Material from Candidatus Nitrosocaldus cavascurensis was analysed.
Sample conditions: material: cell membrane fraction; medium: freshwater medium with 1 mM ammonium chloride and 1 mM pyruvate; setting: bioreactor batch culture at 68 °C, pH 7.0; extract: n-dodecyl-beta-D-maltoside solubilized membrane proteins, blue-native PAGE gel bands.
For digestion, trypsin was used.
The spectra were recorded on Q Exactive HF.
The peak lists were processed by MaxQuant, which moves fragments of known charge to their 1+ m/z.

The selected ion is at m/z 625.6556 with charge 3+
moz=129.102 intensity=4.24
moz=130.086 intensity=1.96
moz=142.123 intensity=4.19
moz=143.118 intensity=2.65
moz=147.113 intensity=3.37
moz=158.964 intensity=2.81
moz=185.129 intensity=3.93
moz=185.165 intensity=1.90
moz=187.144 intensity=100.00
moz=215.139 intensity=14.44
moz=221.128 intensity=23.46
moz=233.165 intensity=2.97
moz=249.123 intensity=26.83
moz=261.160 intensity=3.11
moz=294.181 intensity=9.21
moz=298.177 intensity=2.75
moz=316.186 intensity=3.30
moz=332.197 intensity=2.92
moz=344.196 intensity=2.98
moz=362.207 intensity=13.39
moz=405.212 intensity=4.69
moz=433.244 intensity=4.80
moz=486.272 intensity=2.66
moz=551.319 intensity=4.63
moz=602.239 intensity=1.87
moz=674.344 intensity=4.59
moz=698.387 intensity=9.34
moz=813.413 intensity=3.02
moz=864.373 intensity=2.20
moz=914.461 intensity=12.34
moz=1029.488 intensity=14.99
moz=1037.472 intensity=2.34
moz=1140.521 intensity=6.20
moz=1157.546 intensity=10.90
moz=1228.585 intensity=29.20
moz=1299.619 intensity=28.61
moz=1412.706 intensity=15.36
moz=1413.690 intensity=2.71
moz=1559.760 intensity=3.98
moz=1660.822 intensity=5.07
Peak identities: 129.102 y1-H2O, 130.086 y1-NH3, 147.113 y1, 185.129 internal-LA, 187.144 a2, 215.139 b2, 221.128 internal-TF-CO, 233.165 internal-FL-CO, 249.123 internal-TF, 261.160 internal-FL, 294.181 y2, 298.177 b3-H2O, 316.186 b3, 332.197 internal-FLA, 344.196 internal-ITF-H2O, 362.207 internal-ITF, 405.212 y3-H2O, 433.244 internal-TFLA, 551.319 y4, 698.387 y5, 813.413 y6, 914.461 y7, 1029.488 y8, 1140.521 y9-NH3, 1157.546 y9, 1228.585 y10, 1299.619 y11, 1412.706 y12, 1559.760 y13, 1660.822 y14
First choice: TITFLAAQDTDFKEFK, probability 99%
Formula: C87H131N19O27; Precursor error: -0.6 ppm; Intensity explained: 93%; Bonds covered: 13 of 15; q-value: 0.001; Stretches of unproven order: T1-I2, K13-E14